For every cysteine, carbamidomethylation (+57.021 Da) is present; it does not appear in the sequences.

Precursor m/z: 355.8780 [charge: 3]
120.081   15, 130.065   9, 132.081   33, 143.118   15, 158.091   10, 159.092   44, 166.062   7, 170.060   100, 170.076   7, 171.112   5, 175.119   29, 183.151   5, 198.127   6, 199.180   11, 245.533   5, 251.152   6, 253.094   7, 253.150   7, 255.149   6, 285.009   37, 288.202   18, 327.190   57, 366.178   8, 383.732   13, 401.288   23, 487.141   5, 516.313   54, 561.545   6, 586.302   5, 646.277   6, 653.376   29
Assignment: WLLHDLLR - 99%
Modified residues: none | Chemical formula: C51H80N14O11 | Theoretical neutral mass: 1064.6131 Da | Error: -0.9 ppm | Intensity explained: 51% | Backbone bonds with an ion: 6 of 7 | Protein: Periplasmic beta-glucosidase (bglX, Q1LG63) | Position in protein: 274-281 | Measured neutral mass: 1064.612 Da
Peak annotations: [(158.091, "y1-NH3"), (159.092, "Imm-W"), (175.119, "y1"), (251.152, "LH internal"), (253.094, "HD internal"), (288.202, "y2"), (327.190, "y5^2"), (366.178, "LHD internal"), (383.732, "y6^2"), (401.288, "y3"), (516.313, "y4"), (653.376, "y5")]

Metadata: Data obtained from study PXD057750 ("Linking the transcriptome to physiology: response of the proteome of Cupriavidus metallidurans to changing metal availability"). The sample was obtained from Cupriavidus metallidurans CH34. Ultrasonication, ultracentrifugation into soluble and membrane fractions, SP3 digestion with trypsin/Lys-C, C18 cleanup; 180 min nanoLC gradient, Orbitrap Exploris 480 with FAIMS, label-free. Conditions of this sample: medium: Tris-buffered mineral salt medium with sodium gluconate. Digestion protease: trypsin. Mass spectrometer: Orbitrap Exploris 480. Fragmentation method: HCD.